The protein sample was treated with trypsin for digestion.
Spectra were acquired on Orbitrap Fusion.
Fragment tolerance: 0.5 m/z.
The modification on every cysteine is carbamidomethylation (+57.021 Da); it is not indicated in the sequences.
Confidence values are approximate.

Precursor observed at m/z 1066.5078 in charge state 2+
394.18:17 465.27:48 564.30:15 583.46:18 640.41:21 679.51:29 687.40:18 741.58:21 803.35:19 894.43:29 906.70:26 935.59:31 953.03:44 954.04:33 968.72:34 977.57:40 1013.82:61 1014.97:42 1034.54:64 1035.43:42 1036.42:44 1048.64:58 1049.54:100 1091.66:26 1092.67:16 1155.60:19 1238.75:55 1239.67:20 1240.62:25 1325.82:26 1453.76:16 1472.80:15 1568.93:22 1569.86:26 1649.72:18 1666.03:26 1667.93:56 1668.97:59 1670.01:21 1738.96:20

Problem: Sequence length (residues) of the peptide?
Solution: The peptide is 20 residues long.

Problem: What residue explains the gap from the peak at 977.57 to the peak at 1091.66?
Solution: The gap equals 114.09 and corresponds to asparagine (N), which has a residue mass of 114.04.

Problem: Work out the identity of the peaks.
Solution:
m/z 394.18: y3
m/z 465.27: y4
m/z 564.30: y5
m/z 679.51: b7
m/z 894.43: y8
m/z 906.70: b9
m/z 968.72: y18++
m/z 977.57: b10
m/z 1091.66: b11
m/z 1092.67: b11 iso1
m/z 1155.60: y10
m/z 1238.75: b12
m/z 1239.67: b12 iso1
m/z 1325.82: b13
m/z 1453.76: y13
m/z 1568.93: b15
m/z 1569.86: b15 iso1
m/z 1667.93: b16
m/z 1668.97: b16 iso1
m/z 1738.96: b17

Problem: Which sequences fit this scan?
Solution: PVAAKPDNLANFSNEVAM(+15.99)NN
ID confidence: 0.99

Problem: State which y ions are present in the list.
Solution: y3, y4, y5, y8, y10, y13 and y18.

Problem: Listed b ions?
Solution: b7, b9, b10, b11, b12, b13, b15, b16 and b17.

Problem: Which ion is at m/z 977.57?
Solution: Ion: b10. m/z: 977.57. Corresponds to the first 10 residues (PVAAKPDNLA), charge 1+.

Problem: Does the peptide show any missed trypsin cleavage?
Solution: None were missed.